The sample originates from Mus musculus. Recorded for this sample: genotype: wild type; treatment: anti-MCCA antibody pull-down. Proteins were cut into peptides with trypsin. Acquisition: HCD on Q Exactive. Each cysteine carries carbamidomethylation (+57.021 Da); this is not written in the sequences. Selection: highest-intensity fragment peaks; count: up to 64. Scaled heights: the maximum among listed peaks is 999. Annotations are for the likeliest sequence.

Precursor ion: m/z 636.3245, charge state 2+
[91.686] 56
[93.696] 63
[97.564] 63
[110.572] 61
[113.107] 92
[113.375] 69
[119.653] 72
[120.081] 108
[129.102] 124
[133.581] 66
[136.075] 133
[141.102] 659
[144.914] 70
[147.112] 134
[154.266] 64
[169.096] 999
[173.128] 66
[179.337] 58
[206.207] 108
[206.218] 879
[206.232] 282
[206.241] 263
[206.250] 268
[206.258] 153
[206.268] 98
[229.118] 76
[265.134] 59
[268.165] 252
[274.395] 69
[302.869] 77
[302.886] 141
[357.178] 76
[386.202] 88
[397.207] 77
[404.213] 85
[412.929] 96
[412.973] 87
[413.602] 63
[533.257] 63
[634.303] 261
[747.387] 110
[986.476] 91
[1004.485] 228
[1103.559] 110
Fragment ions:
b2: 169.096
a2: 141.102
y5: 634.303
b3: 268.165
y8: 1004.485
y1: 147.112
y1-H2O: 129.102
y6: 747.387
y9: 1103.559
y8-H2O: 986.476
y3-H2O: 386.202
y3: 404.213
b4: 397.207
internal VE: 229.118
internal VEQ: 357.178
y4: 533.257
Best hit: (+26.02)-AAVEQLTEEQK (confidence 0.85); or anything else (confidence 0.15)
Modified residues: an acetaldehyde adduct on the N-terminus | Monoisotopic mass: 1270.6405 Da | Error: -4.8 ppm | Explained intensity: 48% | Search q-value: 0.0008 | Observed mass: 1270.634 Da